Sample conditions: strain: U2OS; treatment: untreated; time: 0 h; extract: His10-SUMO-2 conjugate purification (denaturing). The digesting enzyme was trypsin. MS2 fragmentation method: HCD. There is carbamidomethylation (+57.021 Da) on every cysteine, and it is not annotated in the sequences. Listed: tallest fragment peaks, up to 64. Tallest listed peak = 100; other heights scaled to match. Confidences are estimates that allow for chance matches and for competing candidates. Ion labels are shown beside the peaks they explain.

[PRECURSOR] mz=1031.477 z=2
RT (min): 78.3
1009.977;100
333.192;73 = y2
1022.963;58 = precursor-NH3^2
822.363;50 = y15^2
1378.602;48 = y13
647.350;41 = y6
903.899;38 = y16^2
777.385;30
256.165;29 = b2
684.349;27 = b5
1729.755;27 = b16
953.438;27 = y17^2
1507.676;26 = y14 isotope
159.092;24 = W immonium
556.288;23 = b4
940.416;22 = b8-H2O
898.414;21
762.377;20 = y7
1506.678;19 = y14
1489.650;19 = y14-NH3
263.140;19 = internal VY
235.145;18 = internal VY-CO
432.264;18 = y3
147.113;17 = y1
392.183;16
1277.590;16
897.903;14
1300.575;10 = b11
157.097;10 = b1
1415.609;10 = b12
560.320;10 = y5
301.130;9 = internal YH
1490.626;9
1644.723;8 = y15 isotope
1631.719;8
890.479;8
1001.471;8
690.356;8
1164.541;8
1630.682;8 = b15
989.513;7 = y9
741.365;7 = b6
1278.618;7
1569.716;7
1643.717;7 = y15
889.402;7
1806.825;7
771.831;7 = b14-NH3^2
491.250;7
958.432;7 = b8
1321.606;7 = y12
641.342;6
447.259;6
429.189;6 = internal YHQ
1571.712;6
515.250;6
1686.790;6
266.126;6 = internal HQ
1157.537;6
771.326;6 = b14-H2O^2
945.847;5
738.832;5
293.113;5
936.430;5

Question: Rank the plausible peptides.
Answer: [Carbamyl]-LVYHQGGCDNIDSGAVWK
Reliability: near certain